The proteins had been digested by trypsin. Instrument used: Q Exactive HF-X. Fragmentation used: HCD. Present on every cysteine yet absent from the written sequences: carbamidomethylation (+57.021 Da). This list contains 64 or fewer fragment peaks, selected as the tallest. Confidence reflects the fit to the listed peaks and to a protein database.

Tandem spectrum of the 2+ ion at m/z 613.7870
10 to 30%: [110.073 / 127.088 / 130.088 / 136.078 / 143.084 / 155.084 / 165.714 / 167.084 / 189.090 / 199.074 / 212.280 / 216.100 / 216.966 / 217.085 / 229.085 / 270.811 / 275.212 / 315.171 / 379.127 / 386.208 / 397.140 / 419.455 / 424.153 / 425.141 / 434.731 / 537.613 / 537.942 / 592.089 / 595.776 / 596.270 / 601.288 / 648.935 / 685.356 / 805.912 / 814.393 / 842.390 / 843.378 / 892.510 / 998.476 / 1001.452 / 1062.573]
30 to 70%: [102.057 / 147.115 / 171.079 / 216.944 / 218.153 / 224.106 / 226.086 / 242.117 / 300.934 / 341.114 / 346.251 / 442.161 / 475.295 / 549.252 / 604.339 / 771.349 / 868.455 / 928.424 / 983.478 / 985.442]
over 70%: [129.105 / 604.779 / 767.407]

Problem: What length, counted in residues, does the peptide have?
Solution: Its length is 10 residues.

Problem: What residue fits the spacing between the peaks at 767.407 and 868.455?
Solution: A difference of 101.048 is observed; it matches threonine (T), residue mass 101.048.

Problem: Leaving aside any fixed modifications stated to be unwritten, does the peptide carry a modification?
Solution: None.

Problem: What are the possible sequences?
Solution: ENDTYEEAKK 99%

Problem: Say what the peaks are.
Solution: {"parent-H2O++": 604.779, "y1-H2O": 129.105, "y6": 767.407, "y1": 147.115, "y5": 604.339, "b2-H2O": 226.086, "y8": 983.478, "b4-H2O": 442.161, "b3-H2O": 341.114, "y7": 868.455, "a1": 102.057, "y4": 475.295, "y3": 346.251, "y1-NH3": 130.088, "y2": 275.212, "imm Y": 136.078, "y7++": 434.731, "a2": 216.100}

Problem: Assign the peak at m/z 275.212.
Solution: That peak, m/z 275.212, is y2: the last 2 residues (KK), charge 1+.

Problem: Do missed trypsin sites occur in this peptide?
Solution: 1 found, after K9.